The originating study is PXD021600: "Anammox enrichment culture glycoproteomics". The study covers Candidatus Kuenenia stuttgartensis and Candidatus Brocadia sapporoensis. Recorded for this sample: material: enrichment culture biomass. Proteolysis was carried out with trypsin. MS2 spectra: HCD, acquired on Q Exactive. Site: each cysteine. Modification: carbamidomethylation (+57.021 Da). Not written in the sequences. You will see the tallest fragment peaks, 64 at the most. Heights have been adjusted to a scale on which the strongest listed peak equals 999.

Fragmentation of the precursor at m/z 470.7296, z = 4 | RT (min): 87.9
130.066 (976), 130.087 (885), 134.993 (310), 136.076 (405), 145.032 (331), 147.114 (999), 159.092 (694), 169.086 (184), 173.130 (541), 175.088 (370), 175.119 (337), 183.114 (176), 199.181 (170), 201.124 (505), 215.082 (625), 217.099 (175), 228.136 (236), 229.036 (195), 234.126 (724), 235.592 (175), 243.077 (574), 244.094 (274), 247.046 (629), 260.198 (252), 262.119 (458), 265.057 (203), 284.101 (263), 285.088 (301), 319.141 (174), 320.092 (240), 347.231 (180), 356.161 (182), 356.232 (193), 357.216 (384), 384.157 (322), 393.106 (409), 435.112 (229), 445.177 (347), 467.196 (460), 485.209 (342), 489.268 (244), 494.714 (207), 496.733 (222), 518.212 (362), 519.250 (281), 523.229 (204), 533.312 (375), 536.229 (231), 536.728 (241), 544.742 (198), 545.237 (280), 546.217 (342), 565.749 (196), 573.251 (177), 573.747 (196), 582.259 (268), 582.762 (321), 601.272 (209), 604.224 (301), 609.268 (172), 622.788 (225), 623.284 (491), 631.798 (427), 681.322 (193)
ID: NFGVTVVTYQPFDQVK and a calcium ion in place of two protons (+37.947 Da), position not fixed by the fragments
Match confidence: 0.40
Marked peaks: 147.114 (y1 +K); 582.259 (y9²⁺); 631.798 (y10²⁺ +V); 681.322 (y11²⁺ +V); 262.119 (b2 +NF); 319.141 (b3 +G); 519.250 (b5 +VT); 130.087 (y1-NH3); 356.232 (y3-H2O); 357.216 (y3-NH3); 523.229 (y8-NH3²⁺); 573.251 (y9-H2O²⁺); 573.747 (y9-NH3²⁺); 622.788 (y10-H2O²⁺); 623.284 (y10-NH3²⁺); 234.126 (a2); 136.076 (immonium Y); 582.762 (y9²⁺ isotope)